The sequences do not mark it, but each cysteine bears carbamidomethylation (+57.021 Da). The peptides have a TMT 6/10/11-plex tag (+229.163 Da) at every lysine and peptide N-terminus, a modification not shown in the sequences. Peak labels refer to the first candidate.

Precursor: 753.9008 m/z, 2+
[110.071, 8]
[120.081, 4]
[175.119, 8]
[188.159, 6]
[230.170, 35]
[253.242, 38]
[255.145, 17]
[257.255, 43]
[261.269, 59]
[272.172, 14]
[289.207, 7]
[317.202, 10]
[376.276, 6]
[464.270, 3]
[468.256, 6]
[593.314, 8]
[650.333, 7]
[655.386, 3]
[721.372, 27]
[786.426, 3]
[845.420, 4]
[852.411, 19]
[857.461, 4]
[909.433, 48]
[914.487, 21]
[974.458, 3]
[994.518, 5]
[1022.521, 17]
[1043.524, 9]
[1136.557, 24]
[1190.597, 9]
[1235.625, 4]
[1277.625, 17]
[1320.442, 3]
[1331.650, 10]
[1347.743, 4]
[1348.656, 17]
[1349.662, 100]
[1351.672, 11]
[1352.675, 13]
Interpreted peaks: 909.433 b7, 230.170 tag ion, 721.372 b5, 1136.557 b9, 914.487 y9, 852.411 b6, 1022.521 b8, 255.145 y2-NH3, 272.172 y2, 317.202 b1, 1190.597 y11, 1043.524 y10, 175.119 y1, 593.314 b3, 650.333 b4, 289.207 a1, 468.256 y4-NH3, 994.518 a8, 857.461 y8, 120.081 imm F, 1235.625 b10, 464.270 b2, 786.426 y7, 655.386 y6
Putative IDs:
* SFEGAMGINVPR 0.99
Mods: only the fixed ones; Monoisotopic mass: 1505.7863 Da; Precursor error: +0.5 ppm; Share of listed intensity explained: 48%; Protein match: UTP--glucose-1-phosphate uridylyltransferase (MGAL_10B071031, A0A8B6ET33); Protein positions: 388-399; Species: Mytilus galloprovincialis; Precursor neutral mass: 1505.787 Da; Order not shown by the fragments: none

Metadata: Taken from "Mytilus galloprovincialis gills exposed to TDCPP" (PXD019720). The material is from Mytilus galloprovincialis. The sample: run type: fraction series; material: gills; mixed conditions: control, solvent control (acetone) and TDCPP 10 µg/L at 7 and 28 days; extract: high pH reversed-phase peptide fraction; fraction: fraction 6. Cleaved with trypsin. Mass spectrometer: LTQ Orbitrap Elite.